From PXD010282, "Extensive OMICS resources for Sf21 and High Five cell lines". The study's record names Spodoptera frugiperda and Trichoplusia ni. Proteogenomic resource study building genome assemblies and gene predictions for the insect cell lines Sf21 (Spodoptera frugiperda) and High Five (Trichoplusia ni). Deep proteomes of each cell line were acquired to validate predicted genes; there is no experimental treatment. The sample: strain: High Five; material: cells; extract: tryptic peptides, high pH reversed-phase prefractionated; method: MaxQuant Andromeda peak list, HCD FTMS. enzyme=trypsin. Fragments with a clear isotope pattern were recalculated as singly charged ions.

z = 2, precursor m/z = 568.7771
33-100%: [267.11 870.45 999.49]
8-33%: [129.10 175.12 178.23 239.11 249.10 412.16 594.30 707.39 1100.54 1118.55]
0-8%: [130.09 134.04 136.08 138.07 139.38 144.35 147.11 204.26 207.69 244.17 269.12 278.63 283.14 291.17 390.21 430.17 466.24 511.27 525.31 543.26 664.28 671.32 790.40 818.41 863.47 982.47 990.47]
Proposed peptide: HEYLQYQR
Conf.: confident, 99%
Close rivals: none
Elemental formula: C51H73N15O15 | Calculated mass: 1135.5411 Da | Error: -1.2 ppm | Share of listed intensity explained: 74% | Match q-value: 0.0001
Assignments: 175.12 is y1, 466.24 is y3, 594.30 is y4, 707.39 is y5, 870.45 is y6, 999.49 is y7, 267.11 is b2, 430.17 is b3, 543.26 is b4, 982.47 is y7-NH3, 249.10 is b2-H2O, 412.16 is b3-H2O, 239.11 is a2, 136.08 is imm(Y)